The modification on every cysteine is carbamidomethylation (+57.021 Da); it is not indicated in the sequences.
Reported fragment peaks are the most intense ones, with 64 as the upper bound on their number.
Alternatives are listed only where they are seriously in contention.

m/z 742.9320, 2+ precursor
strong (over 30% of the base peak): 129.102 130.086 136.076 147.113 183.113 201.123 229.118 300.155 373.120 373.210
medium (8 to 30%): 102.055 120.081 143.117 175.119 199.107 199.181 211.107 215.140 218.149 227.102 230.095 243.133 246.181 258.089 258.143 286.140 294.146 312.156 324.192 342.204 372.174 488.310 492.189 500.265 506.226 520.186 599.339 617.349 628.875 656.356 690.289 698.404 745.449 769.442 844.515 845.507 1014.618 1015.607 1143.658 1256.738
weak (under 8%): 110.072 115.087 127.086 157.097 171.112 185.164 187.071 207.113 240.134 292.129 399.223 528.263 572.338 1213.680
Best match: EVIEGIVKEELVK (confidence 99%)
Elemental formula: C67H117N15O22 | Calculated mass: 1483.8498 Da | Mass error: -0.2 ppm | Backbone bonds with an ion: 10 of 12 | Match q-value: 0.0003 | Observed mass: 1483.849 Da | Order not shown by the fragments: E1-V2, E10-L11
Fragment ions: 147.113 (y_1) | 246.181 (y_2) | 488.310 (y_4) | 617.349 (y_5) | 745.449 (y_6) | 844.515 (y_7) | 1014.618 (y_9) | 1143.658 (y_10) | 572.338 (y_10++) | 1256.738 (y_11) | 628.875 (y_11++) | 229.118 (b_2) | 342.204 (b_3) | 528.263 (b_5) | 129.102 (y_1-H2O) | 130.086 (y_1-NH3) | 599.339 (y_5-H2O) | 211.107 (b_2-H2O) | 324.192 (b_3-H2O) | 102.055 (a_1) | 201.123 (a_2) | 143.117 (internal-GI-CO) | 171.112 (internal-GI) | 187.071 (internal-EG) | 215.140 (internal-IE-CO) | 240.134 (internal-KE-H2O) | 243.133 (internal-IE) | 258.143 (internal-KE) | 300.155 (internal-IEG) | 372.174 (internal-EEL) | 399.223 (internal-VIEG)

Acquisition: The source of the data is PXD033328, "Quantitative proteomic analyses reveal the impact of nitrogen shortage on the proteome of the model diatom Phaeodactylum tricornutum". The sample originates from Phaeodactylum tricornutum. Conditions of this sample: strain: Pt1 CCMP2561; material: cells; time: 7 days. Proteolysis was carried out with trypsin. The spectra come from Q Exactive HF, and fragmentation was by HCD.